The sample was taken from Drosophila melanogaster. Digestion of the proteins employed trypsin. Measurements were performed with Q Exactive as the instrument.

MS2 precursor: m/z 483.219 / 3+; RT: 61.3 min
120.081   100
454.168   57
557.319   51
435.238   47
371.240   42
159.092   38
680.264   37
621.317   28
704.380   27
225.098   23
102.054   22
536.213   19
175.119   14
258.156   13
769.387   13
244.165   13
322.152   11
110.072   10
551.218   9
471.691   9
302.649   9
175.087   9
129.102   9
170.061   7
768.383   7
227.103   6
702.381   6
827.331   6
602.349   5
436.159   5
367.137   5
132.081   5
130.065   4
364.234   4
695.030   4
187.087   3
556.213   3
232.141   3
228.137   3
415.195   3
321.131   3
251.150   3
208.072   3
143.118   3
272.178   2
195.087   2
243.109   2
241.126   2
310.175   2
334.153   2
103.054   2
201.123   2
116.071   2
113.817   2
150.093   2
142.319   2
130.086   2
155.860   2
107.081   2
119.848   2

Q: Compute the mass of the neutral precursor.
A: 1446.635 Da, the result of (m/z minus 1.00728) times 3.

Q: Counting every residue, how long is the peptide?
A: Number of residues: 11.

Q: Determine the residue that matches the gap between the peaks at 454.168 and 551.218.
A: The gap amounts to 97.050; the matching residue is proline (P) at residue mass 97.053.

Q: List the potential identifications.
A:
1) SHNDPEFWIM(+15.99)R: very strong, 99%

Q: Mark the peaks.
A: y1 175.119; y2 322.152; y3 435.238; y4 621.317; y5 768.383; b2 225.098; b4 454.168; b5 551.218; b6 680.264; b7 827.331; y2-CH4SO 258.156; y3-CH4SO 371.240; y4-CH4SO 557.319; y4-NH3^2 302.649; b3-H2O 321.131; b4-H2O 436.159; internal PE 227.103; internal FW 334.153; internal HND 367.137; immonium E 102.054; immonium H 110.072; immonium F 120.081; immonium W 159.092

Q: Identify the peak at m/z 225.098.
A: mz=225.098; ion=b2; description=the first 2 residues (SH), charge 1+

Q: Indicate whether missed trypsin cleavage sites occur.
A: The peptide contains none.

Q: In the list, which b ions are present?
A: b2, b4, b5, b6 and b7.

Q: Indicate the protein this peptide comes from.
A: Dynein heavy chain at 16F (Dhc16F, Q9VWZ3), residues 4058 to 4068.